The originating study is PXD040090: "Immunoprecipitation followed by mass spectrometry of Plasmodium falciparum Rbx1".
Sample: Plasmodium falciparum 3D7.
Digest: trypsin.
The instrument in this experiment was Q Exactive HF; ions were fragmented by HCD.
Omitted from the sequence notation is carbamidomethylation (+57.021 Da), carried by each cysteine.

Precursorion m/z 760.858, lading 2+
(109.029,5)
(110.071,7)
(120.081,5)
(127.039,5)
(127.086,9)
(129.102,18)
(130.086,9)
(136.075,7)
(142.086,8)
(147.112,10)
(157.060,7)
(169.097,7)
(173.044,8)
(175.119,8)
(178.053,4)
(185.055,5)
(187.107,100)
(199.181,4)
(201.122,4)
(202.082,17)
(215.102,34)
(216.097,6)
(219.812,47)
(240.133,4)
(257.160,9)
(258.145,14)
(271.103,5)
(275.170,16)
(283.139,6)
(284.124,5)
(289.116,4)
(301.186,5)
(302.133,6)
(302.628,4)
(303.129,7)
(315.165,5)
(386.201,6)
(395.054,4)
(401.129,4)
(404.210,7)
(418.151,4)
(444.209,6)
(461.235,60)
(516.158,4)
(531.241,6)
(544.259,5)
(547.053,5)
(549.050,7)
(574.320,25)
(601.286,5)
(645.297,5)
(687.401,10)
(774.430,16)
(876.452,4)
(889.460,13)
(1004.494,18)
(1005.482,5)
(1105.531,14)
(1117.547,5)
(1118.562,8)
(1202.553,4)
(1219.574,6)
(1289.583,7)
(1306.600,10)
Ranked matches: {"DVSNTDDSLIGEQK": "99%"}
Elemental formula: C61H101N17O28
Protein's organism: Plasmodium falciparum
Order not shown by the fragments: D1-V2
Annotated peaks: 147.112 [y1], 275.170 [y2], 404.210 [y3], 461.235 [y4], 574.320 [y5], 687.401 [y6], 774.430 [y7], 889.460 [y8], 1004.494 [y9], 1105.531 [y10], 1219.574 [y11], 1306.600 [y12], 215.102 [b2], 302.133 [b3], 129.102 [y1-H2O], 130.086 [y1-NH3], 257.160 [y2-H2O], 258.145 [y2-NH3], 386.201 [y3-H2O], 444.209 [y4-NH3], 544.259 [y10-H2O++], 1202.553 [y11-NH3], 601.286 [y11-H2O++], 1289.583 [y12-NH3], 645.297 [y12-NH3++], 284.124 [b3-H2O], 187.107 [a2], 201.122 [internal-SL], 202.082 [internal-SN], 216.097 [internal-NT], 303.129 [internal-SNT]